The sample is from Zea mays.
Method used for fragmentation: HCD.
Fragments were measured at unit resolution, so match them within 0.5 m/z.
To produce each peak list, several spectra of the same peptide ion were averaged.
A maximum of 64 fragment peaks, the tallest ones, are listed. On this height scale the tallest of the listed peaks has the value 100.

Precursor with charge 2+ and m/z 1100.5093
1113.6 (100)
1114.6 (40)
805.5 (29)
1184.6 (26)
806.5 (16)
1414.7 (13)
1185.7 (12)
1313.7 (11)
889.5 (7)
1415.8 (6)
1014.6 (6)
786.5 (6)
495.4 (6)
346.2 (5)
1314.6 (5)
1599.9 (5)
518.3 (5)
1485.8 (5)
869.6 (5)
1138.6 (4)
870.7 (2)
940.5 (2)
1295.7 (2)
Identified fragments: y4 = 518.3, b9-H2O = 869.6, b9-H2O iso1 = 870.7, y10 = 1113.6, y10 iso1 = 1114.6, y11 or b12 = 1184.6, y12-H2O = 1295.7, y12 = 1313.7, y12 iso1 = 1314.6, y13 = 1414.7, y13 iso1 = 1415.8, y14 = 1485.8, y15 = 1599.9
Possible identities: {"VAATEENATEAPPDNATTQNR": "90%"}
Molecular formula: C88H142N28O38; Cleavages seen: 6 of 20; Residues the ladder does not order: V1-E6, E10-A11, P12-T17, T18-R21